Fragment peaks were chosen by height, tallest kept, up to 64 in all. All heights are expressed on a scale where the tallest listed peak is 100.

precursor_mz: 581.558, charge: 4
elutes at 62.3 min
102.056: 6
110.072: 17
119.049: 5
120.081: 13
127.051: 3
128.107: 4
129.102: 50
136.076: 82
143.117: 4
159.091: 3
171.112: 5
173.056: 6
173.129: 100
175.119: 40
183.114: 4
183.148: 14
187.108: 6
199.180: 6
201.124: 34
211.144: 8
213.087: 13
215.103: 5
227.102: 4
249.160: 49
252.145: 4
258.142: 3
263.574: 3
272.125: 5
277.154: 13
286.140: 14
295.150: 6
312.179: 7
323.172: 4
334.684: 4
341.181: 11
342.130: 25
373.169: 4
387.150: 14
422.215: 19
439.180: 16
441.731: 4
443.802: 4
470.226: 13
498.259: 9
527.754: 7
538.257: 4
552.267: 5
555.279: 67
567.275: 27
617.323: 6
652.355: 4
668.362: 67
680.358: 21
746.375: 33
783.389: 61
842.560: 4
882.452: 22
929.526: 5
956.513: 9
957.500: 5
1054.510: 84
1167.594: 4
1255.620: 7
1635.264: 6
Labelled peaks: 175.119 = y1, 312.179 = y2, 498.259 = y3, 555.279 = y4, 668.362 = y5, 334.684 = y5(2+), 783.389 = y6, 882.452 = y7, 441.731 = y7(2+), 1054.510 = y9, 527.754 = y9(2+), 1167.594 = y10, 277.154 = b2, 617.323 = b5, 746.375 = b6, 422.215 = b7(2+), 956.513 = b8, 295.150 = y2-17, 538.257 = y4-17, 249.160 = a2, 143.117 = int(IG-28), 171.112 = int(IG), 173.056 = int(GD), 173.129 = int(IS-28), 183.114 = int(IS-18), 183.148 = int(PI-28), 187.108 = int(DV-28), 201.124 = int(IS), 211.144 = int(PI), 213.087 = int(PD), 215.103 = int(DV), 227.102 = int(EP), 258.142 = int(SIG), 272.125 = int(GDV), 286.140 = int(IGD), 341.181 = int(KPD), 342.130 = int(PDE), 373.169 = int(SIGD), 387.150 = int(GDVD), 439.180 = int(PDEP), 470.226 = int(KPDE), 552.267 = int(PDEPI), 102.056 = immonium E, 110.072 = immonium H, 136.076 = immonium Y, 159.091 = immonium W
Assignment: YIKPDEPIISIGDVDIGWHR
Chance of being right: 0.99
Other possibilities: -
Theoretical neutral mass: 2322.2008 Da
Cleavages seen: 14 of 19
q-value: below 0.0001
Neutral mass: 2322.203 Da

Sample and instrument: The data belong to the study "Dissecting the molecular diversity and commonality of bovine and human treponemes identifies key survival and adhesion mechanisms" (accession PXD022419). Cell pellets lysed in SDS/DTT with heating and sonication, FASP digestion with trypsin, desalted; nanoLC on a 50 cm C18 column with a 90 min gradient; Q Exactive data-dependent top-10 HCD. Experimental condition: material: cell pellet. The digesting enzyme was trypsin. Spectra from Q Exactive.